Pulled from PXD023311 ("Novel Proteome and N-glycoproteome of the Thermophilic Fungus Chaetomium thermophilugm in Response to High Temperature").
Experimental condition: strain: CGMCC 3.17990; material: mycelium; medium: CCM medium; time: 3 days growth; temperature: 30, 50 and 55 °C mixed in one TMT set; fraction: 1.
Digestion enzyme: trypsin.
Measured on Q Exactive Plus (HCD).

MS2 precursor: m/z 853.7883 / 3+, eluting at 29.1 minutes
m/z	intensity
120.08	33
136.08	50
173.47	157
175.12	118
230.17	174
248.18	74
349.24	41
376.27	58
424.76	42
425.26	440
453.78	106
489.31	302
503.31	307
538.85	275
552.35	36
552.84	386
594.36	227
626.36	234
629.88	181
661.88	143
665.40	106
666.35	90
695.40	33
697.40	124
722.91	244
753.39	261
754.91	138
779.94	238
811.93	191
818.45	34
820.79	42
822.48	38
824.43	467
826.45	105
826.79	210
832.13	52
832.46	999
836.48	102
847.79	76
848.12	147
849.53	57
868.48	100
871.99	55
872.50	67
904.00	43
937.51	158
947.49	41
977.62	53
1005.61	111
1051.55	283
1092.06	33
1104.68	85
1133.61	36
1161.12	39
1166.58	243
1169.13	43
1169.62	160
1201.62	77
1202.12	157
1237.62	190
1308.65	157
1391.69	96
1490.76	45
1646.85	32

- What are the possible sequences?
  - (tmt)-FK(tmt)DGVVM(ox)AADNLASYGSLAR: secure, 99%

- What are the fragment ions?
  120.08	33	imm. F
136.08	50	imm. Y
173.47	157	?
175.12	118	y1
230.17	174	whole tag
248.18	74	?
349.24	41	a1
376.27	58	?
424.76	42	?
425.26	440	b3^2+
453.78	106	b4^2+
489.31	302	?
503.31	307	b5^2+
538.85	275	?
552.35	36	?
552.84	386	b6^2+
594.36	227	?
626.36	234	b7^2+
629.88	181	?
661.88	143	b8^2+
665.40	106	?
666.35	90	y6
695.40	33	?
697.40	124	b9^2+
722.91	244	?
753.39	261	y7
754.91	138	b10^2+
779.94	238	?
811.93	191	b11^2+
818.45	34	?
820.79	42	?
822.48	38	?
824.43	467	y8
826.45	105	?
826.79	210	?
832.13	52	?
832.46	999	precursor-CH4SO^3+
836.48	102	?
847.79	76	precursor-H2O^3+
848.12	147	precursor-NH3^3+
849.53	57	?
868.48	100	b12^2+
871.99	55	?
872.50	67	?
904.00	43	b13^2+
937.51	158	y9
947.49	41	?
977.62	53	a5
1005.61	111	b5
1051.55	283	y10
1092.06	33	y19^2+
1104.68	85	b6
1133.61	36	?
1161.12	39	?
1166.58	243	y11
1169.13	43	?
1169.62	160	?
1201.62	77	?
1202.12	157	?
1237.62	190	y12
1308.65	157	y13
1391.69	96	y14-CH4SO
1490.76	45	y15-CH4SO
1646.85	32	y17-CH4SO

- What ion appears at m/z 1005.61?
  That's b5 at m/z 1005.61, in other words the first 5 residues (FKDGV), charge 1+.

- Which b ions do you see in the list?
  b3, b4, b5, b6, b7, b8, b9, b10, b11, b12 and b13.

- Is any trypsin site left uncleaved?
  1: after K2.